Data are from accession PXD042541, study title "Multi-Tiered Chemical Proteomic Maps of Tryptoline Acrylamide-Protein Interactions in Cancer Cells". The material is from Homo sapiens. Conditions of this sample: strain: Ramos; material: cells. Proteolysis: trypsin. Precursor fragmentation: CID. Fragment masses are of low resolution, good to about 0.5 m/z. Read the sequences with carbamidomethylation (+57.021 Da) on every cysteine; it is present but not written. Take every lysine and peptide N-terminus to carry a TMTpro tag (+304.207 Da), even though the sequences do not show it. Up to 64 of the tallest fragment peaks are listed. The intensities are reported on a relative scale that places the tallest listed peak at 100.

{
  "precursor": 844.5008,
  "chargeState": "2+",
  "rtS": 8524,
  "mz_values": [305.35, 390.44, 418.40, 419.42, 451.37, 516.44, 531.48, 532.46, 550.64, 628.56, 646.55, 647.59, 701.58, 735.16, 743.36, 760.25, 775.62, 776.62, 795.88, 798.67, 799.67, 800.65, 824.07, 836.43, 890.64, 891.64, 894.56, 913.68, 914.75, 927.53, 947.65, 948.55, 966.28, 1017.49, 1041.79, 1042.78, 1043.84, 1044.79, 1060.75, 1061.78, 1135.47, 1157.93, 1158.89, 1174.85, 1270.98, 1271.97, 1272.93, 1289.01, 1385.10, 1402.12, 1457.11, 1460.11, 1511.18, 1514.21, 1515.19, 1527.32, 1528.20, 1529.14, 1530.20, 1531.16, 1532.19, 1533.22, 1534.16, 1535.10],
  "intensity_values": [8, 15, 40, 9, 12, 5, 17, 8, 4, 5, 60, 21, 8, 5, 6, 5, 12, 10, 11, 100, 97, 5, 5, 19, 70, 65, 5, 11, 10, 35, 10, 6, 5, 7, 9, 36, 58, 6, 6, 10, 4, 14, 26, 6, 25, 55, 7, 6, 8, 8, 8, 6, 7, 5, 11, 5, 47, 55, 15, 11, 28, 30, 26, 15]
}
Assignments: 798.67 y7; 913.68 y8 +D; 1042.78 y9 +E; 1157.93 y10 +D; 1270.98 y11 +I; 418.40 b1 +I; 531.48 b2 +I; 646.55 b3 +D; 775.62 b4 +E; 890.64 b5 +D; 947.65 b6 +G; 1060.75 b7 +L; 1514.21 b11; 390.44 a1; 419.42 b1 M+1; 532.46 b2 M+1; 647.59 b3 M+1; 948.55 b6 M+1
Top hit: IIDEDGLLNLIR
Match confidence: 99%
Formula: C69[13C]7H131N17[15N]2O23
Theoretical neutral mass: 1686.9841 Da
Mass error: +1.8 ppm
Bond coverage: 8 of 11
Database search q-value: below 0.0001
From protein: Replication factor C subunit 1 (RFC1, P35251)
Protein positions: 469-480
Observed mass: 1686.987 Da
Order not shown by the fragments: L8-I11